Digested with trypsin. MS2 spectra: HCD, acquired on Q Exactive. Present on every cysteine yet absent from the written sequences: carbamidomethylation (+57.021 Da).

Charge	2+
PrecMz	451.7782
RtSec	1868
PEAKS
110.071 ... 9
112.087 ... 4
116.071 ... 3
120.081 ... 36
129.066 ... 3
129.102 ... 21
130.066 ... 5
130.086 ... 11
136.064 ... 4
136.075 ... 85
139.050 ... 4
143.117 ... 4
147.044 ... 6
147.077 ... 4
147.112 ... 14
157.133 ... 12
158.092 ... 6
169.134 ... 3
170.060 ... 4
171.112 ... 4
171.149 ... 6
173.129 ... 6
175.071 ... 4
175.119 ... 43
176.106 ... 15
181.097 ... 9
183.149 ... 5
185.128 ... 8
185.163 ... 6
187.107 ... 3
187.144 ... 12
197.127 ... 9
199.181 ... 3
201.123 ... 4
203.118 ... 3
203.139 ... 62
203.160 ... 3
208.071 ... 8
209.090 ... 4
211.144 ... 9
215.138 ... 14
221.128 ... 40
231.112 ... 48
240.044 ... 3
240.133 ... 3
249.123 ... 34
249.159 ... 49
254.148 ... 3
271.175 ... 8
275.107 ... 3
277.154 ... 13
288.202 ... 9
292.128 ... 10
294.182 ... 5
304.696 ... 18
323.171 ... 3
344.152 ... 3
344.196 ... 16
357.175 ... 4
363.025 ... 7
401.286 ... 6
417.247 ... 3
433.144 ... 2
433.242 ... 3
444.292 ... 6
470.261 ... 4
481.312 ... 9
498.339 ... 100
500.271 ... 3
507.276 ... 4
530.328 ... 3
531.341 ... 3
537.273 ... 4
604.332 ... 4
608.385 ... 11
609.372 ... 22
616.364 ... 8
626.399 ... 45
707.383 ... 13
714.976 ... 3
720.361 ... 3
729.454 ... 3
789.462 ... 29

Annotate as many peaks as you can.
* 175.119 = y1 +R
* 288.202 = y2 +L
* 401.286 = y3 +L
* 498.339 = y4 +P
* 626.399 = y5 +Q
* 789.462 = y6 +Y
* 277.154 = b2 +IY
* 158.092 = y1-17
* 271.175 = y2-17
* 481.312 = y4-17
* 609.372 = y5-17
* 249.159 = a2
* 183.149 = internal PL-28
* 211.144 = internal PL
* 292.128 = internal YQ
* 112.087 = imm(R-17)
* 136.075 = imm(Y)

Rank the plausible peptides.
IYQPLLR (99%)

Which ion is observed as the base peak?
The peak at m/z 498.339 is assigned to y4, which represents the last 4 residues (PLLR), charge 1+.

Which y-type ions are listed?
y1, y2, y3, y4, y5 and y6.

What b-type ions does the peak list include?
b2.